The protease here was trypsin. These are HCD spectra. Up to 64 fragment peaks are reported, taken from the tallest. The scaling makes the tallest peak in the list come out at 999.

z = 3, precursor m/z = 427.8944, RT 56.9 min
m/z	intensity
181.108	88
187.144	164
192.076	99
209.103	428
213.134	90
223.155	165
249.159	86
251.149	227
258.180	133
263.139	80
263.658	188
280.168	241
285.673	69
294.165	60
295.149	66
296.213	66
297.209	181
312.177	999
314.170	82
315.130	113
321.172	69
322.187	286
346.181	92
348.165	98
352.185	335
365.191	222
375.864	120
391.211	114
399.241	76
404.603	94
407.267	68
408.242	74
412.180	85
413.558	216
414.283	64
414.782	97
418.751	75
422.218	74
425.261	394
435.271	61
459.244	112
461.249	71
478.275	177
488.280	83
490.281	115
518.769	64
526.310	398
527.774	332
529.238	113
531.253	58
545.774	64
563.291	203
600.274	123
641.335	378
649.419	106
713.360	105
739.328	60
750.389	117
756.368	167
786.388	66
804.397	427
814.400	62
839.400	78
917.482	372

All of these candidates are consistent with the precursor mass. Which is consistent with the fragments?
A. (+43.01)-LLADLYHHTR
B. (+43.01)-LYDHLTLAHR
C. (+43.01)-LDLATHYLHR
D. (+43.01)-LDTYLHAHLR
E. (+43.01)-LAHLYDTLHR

Candidate E. For the b and y ions, the match counts are 2 for A, 3 for B, 4 for C, 4 for D and 15 for E.

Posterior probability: 0.99
Explained peaks: AH-CO internal at 181.108, AH internal at 209.103, y3++ at 213.134, HL-CO internal at 223.155, HL internal at 251.149, y4++ at 263.658, y2-H2O at 294.165, y2-NH3 at 295.149, y2 at 312.177, b5++ at 321.172, AHL internal at 322.187, y8+++ at 352.185, b3 at 365.191, y9+++ at 375.864, precursor-NH3+++ at 422.218, y3 at 425.261, y7++ at 459.244, b4 at 478.275, y8-H2O++ at 518.769, y4 at 526.310, y8++ at 527.774, HLYD internal at 529.238, y9++ at 563.291, b5 at 641.335, b6 at 756.368, y6-H2O at 786.388, y6 at 804.397, b7-H2O at 839.400, y7 at 917.482